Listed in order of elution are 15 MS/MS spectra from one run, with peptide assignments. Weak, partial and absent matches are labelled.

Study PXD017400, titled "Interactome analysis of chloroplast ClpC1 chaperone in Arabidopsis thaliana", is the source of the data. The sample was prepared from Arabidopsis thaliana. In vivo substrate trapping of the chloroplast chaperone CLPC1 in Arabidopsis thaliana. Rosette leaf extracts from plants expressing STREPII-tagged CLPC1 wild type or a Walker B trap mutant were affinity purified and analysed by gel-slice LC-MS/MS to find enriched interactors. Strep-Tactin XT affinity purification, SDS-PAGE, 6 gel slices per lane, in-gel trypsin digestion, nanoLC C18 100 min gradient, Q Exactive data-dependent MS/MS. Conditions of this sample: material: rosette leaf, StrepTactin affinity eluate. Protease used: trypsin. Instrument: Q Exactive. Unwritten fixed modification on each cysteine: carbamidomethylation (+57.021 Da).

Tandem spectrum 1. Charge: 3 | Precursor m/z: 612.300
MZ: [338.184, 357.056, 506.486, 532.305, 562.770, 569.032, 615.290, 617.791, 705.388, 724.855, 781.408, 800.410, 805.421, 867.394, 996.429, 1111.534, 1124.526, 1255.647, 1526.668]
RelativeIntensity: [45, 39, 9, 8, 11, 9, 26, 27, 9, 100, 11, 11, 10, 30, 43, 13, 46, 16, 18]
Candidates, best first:
1) TGDLPVQKEGEEVDYR: 90%
Cleavages seen: 6 of 15; Precursor neutral mass: 1833.878 Da; Order not fixed by the main ion series: T1-D3, P5-Q7, G10-D14, Y15-R16
Peak labels: 338.184: y2, 562.770: y9++, 617.791: y10-H2O++, 724.855: y12++, 781.408: y13++, 867.394: y7, 996.429: y8, 1124.526: y9

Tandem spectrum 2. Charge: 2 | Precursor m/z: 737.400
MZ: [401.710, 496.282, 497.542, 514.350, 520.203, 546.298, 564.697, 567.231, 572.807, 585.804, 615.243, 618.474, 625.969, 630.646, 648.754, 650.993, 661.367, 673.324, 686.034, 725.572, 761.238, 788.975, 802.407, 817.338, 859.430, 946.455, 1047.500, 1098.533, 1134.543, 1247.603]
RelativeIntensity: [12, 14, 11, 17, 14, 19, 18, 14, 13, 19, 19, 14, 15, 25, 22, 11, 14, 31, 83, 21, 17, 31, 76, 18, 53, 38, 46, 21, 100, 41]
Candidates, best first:
1) LILSTSGPPSSSTAR: 90%
Cleavages seen: 6 of 14; Precursor neutral mass: 1472.785 Da; Order not fixed by the main ion series: P8-R15
Peak labels: 401.710: y8++, 802.407: y8, 859.430: y9, 946.455: y10, 1047.500: y11, 1134.543: y12, 1247.603: y13

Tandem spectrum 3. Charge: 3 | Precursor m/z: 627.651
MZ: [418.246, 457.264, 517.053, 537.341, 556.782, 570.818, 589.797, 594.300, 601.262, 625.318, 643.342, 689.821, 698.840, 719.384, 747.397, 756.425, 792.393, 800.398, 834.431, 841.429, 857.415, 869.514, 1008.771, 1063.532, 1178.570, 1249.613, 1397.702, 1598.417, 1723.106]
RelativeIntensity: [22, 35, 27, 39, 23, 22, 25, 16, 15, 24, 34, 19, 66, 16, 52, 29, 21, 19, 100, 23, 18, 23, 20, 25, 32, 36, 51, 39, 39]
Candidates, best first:
1) QAVSVFADTQSSEIKDR: 99%
Cleavages seen: 8 of 16; Precursor neutral mass: 1879.931 Da; Order not fixed by the main ion series: Q1-A2, V3-V5, T9-Q10, S12-I14, K15-R17
Peak labels: 418.246: y3, 589.797: y10++, 643.342: y5-NH3, 689.821: y12-H2O++, 698.840: y12++, 747.397: y6, 800.398: b8-H2O, 834.431: y7, 841.429: y15++, 1063.532: y9, 1178.570: y10, 1249.613: y11

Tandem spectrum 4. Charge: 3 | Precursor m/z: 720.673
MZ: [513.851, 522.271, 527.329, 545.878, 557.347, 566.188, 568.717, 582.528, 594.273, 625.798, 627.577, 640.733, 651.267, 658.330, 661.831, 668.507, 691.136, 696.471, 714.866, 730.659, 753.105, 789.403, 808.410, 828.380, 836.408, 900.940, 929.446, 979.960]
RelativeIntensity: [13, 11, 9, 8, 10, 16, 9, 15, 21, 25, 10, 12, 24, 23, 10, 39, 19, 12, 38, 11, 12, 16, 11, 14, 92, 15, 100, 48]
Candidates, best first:
1) SNTGEGGELPSRMEPLADGSR: 90%
Cleavages seen: 7 of 20; Precursor neutral mass: 2158.997 Da; Order not fixed by the main ion series: S1-N2, G6-E8, P10-L16, A17-R21
Peak labels: 658.330: y12++, 714.866: y13++, 828.380: b16++, 836.408: y16++, 900.940: y17++, 929.446: y18++, 979.960: y19++

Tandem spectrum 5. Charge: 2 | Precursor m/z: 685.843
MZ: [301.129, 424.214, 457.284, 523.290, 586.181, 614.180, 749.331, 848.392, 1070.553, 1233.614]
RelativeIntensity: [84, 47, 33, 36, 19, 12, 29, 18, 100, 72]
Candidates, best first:
1) HYSDVFVVGGYK: 90%
Cleavages seen: 5 of 11; Precursor neutral mass: 1369.671 Da; Order not fixed by the main ion series: S3-F6, G9-K12
Peak labels: 301.129: b2, 424.214: y4, 523.290: y5, 749.331: b6, 848.392: b7, 1070.553: y10, 1233.614: y11

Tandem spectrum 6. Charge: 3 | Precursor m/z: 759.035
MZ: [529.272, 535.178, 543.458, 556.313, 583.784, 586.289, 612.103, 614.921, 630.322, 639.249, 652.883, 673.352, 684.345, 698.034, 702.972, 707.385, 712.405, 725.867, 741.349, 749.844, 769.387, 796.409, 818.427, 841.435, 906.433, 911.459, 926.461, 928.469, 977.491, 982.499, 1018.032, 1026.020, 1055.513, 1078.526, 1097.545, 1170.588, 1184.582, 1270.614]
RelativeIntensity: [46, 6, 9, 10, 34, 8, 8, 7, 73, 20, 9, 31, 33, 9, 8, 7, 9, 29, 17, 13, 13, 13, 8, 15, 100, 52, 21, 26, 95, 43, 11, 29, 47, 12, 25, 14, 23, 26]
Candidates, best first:
1) GKDVGVGVEVDENAFETPQER: 90%
Cleavages seen: 7 of 20; Precursor neutral mass: 2274.083 Da; Order not fixed by the main ion series: G1-V6, G7-V8, V10-E12, N13-A14, F15-E16, P18-R21
Peak labels: 529.272: y4, 556.313: b6, 583.784: b12-H2O++, 630.322: y5, 712.405: b8, 741.349: y6-H2O, 841.435: b9, 906.433: y7, 1184.582: b12

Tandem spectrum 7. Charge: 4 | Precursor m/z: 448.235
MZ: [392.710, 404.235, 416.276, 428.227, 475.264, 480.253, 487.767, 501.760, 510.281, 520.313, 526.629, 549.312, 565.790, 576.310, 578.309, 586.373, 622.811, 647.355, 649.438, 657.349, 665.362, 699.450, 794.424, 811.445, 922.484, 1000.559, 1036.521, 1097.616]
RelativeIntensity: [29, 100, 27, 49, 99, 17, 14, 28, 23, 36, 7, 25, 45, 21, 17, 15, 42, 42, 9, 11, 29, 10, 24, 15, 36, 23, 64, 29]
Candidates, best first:
1) AHPDLIHAFQNAAATGR: 90%
Cleavages seen: 7 of 16; Precursor neutral mass: 1788.911 Da; Order not fixed by the main ion series: A1-I6, A13-R17
Peak labels: 392.710: b7++, 428.227: b8++, 475.264: y5, 501.760: b9++, 565.790: b10++, 576.310: int PDLIH, 622.811: b11++, 647.355: b6

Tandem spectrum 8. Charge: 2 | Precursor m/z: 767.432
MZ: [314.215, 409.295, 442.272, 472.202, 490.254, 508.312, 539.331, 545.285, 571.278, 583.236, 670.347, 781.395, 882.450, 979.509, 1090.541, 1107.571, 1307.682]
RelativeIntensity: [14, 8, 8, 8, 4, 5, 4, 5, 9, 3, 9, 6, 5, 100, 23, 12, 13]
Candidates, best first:
1) LLSLQPTSADVVYK: 90%
Cleavages seen: 6 of 13; Precursor neutral mass: 1532.849 Da; Order not fixed by the main ion series: S3-L4, S8-D10, V11-K14
Peak labels: 472.202: int PTSAD, 490.254: y9++, 508.312: y4, 545.285: y10-H2O++, 781.395: y7, 882.450: y8, 979.509: y9, 1090.541: y10-NH3, 1107.571: y10, 1307.682: y12

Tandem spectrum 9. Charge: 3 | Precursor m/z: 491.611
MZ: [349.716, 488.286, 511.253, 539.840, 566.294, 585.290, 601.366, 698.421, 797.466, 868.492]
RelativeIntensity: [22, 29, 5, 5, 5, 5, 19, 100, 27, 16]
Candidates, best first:
1) AFSSSPVVPLAIER: 60%
Precursor neutral mass: 1471.811 Da
Peak labels: 349.716: y6++, 488.286: y4, 601.366: y5, 698.421: y6

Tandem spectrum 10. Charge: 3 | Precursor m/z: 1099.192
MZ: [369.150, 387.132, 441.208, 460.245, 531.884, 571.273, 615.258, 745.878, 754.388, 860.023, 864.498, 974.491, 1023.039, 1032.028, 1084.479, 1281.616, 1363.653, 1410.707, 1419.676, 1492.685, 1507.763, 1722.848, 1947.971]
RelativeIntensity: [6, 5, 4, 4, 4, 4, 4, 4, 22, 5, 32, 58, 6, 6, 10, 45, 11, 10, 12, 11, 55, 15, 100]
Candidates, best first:
1) ALEEQYGGEEELPQTNPGFNNNPPFKFTK: 90%
Cleavages seen: 7 of 28; Precursor neutral mass: 3294.554 Da; Order not fixed by the main ion series: A1-Q5, G7-L12, P13-Q14, T15-N16, G18-N22, P23-K29
Peak labels: 441.208: int PQTN, 571.273: b5, 745.878: y13-NH3++, 754.388: y13++, 864.498: y7, 974.491: y17++, 1281.616: y23++, 1410.707: y12, 1507.763: y13, 1722.848: y15, 1947.971: y17

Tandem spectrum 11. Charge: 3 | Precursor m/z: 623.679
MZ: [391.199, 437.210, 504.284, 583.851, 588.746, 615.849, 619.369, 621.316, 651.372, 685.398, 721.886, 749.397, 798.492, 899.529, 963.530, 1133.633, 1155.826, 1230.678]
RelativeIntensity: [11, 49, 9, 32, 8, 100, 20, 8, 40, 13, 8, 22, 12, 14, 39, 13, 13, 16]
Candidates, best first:
1) EPLDIAPGITLM(ox)DALKR: 90%
Cleavages seen: 5 of 16; Precursor neutral mass: 1868.015 Da; Order not fixed by the main ion series: E1-I5, G8-I9, T10-L11, M12-R17
Peak labels: 583.851: y11-CH4SO++, 615.849: y11++, 619.369: y12-CH4SO++, 621.316: b6-H2O, 651.372: y12++, 685.398: y6-CH4SO, 749.397: y6, 899.529: y8-CH4SO, 963.530: y8, 1133.633: y10, 1230.678: y11

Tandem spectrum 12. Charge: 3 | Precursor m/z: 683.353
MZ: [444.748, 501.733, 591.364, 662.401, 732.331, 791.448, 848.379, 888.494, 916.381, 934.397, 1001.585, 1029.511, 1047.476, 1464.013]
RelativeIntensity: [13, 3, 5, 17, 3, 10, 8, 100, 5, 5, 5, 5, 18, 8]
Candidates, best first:
1) AQKGESMDSLLPEAFAVVR: 90%
Cleavages seen: 7 of 18; Precursor neutral mass: 2047.037 Da; Order not fixed by the main ion series: A1-M7, D8-S9, F15-R19
Peak labels: 444.748: y8++, 591.364: y5, 662.401: y6, 732.331: b7, 791.448: y7, 888.494: y8, 916.381: b9-H2O, 934.397: b9, 1001.585: y9, 1047.476: b10

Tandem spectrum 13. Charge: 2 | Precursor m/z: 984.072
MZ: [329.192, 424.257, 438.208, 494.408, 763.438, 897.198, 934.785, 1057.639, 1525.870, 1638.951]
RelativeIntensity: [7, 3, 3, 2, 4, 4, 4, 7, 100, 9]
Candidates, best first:
1) TAGVIPANSVQSISIQLLR: 60%
Precursor neutral mass: 1966.129 Da
Peak labels: 424.257: b5-H2O, 763.438: y14++, 1057.639: y9, 1525.870: y14, 1638.951: y15

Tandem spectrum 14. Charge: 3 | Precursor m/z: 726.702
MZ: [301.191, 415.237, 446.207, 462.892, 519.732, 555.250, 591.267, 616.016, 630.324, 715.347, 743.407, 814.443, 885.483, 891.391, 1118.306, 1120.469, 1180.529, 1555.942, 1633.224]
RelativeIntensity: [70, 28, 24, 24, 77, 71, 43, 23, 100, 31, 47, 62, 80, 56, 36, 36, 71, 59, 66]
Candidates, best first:
1) M(ox)ATNLTDQFAALAALSQNPGK: 90%
Cleavages seen: 7 of 20; Precursor neutral mass: 2177.084 Da; Order not fixed by the main ion series: M1-Q8, F9-A11, S16-N18, P19-K21
Peak labels: 301.191: y3, 630.324: y6, 743.407: y7, 814.443: y8, 885.483: y9, 891.391: b8, 1180.529: b11

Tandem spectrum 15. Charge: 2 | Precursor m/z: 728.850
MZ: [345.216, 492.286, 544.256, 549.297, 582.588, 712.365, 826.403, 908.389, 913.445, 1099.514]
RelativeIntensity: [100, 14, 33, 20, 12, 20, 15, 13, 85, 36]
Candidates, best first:
1) (pyro)-QFVWSNYGFPTK: 99%
Cleavages seen: 7 of 11; Precursor neutral mass: 1455.685 Da; Order not fixed by the main ion series: Q1-V3, P10-K12
Peak labels: 345.216: y3, 492.286: y4, 544.256: b4, 549.297: y5, 712.365: y6, 826.403: y7, 908.389: b7, 913.445: y8, 1099.514: y9